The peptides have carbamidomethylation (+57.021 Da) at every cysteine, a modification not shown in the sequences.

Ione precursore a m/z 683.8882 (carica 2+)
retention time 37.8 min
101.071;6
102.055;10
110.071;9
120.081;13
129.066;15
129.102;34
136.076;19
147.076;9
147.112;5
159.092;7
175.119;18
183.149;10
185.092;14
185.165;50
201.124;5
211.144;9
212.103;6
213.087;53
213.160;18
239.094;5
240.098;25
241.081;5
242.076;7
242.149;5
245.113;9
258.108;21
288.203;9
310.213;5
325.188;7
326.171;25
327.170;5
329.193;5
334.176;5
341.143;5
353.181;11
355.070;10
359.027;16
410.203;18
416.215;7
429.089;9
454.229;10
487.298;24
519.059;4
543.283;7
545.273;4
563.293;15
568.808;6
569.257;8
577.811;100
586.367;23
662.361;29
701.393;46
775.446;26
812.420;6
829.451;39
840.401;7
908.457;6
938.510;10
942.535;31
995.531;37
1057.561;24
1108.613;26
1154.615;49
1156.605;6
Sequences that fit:
#1 LVPDLQDVAQLR (prob. 99%)
Mods: none; Formula: C60H103N17O19; Monoisotopic mass: 1365.7616 Da; Mass error: +0.2 ppm; Bond coverage: 9 of 11; Taxon: Homo sapiens; Neutral mass: 1365.762 Da; Residues the ladder does not order: L1-V2, A9-Q10
Annotation:
101.071 immonium Q
175.119 y1
185.092 int PD-CO
185.165 a2
213.087 int PD
213.160 b2
242.149 int LQ
288.203 y2
310.213 b3
326.171 int PDL
454.229 int PDLQ
487.298 y4
568.808 y10-H2O(2+)
569.257 int PDLQD
577.811 y10(2+)
586.367 y5
701.393 y6
812.420 y7-NH3
829.451 y7
942.535 y8
1057.561 y9
1154.615 y10

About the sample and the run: The specimen is from Homo sapiens. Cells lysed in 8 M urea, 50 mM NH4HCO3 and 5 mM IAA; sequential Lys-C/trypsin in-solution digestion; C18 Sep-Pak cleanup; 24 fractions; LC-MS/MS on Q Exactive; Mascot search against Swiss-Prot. Experimental condition: run type: fraction series; strain: Hep3B; material: cells; health: hepatocellular carcinoma; method: Q Exactive, data-dependent LC-MS/MS; fraction: fraction 10. Fragmentation was carried out by HCD.